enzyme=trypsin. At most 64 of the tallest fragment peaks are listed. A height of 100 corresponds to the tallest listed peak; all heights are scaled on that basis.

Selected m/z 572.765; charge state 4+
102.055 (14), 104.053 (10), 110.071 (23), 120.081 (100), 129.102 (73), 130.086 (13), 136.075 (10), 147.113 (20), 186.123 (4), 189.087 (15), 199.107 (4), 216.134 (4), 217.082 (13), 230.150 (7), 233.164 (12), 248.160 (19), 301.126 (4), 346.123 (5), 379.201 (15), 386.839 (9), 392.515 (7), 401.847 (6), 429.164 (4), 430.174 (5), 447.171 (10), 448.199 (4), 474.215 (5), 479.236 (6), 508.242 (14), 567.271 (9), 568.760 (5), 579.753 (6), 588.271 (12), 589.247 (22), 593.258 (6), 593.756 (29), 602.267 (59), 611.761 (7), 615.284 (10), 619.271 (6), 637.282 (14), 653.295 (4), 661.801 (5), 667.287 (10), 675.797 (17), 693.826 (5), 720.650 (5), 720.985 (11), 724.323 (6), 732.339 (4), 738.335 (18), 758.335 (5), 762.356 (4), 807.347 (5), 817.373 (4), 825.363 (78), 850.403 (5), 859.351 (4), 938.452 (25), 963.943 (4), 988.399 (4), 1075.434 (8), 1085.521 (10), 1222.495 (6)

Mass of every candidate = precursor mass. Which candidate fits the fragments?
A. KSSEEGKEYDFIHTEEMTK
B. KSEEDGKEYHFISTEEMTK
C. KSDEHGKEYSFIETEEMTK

Option B, KSEEDGKEYHFISTEEMTK. b and y ions matched to peaks: 8 for A, 19 for B and 9 for C.

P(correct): 0.99
Fragment annotation:
ion	m/z
y1 +K	147.113
y2 +T	248.160
y3 +M	379.201
y4 +E	508.242
y5 +E	637.282
y6 +T	738.335
y7 +S	825.363
y8 +I	938.452
y9 +F	1085.521
y14²⁺	850.403
y14³⁺	567.271
y18³⁺	720.650
b2 +KS	216.134
b4 +EE	474.215
b5 +D	589.247
b10²⁺	602.267
b10³⁺	401.847
b11²⁺ +F	675.797
b12²⁺ +I	732.339
y1-H2O	129.102
y1-NH3	130.086
y2-H2O	230.150
y5-H2O	619.271
y7-H2O	807.347
b2-NH3	199.107
b10-H2O²⁺	593.258
b10-NH3²⁺	593.756
b11-NH3²⁺	667.287
b14-H2O²⁺	817.373
GK internal	186.123
ST internal	189.087
SE internal	217.082
YH internal	301.126
SEE internal	346.123
EYH internal	430.174
STEE internal	447.171
YHF internal	448.199
Imm-E	102.055
Imm-M	104.053
Imm-H	110.071
Imm-F	120.081
Imm-Y	136.075
y18³⁺ 13C	720.985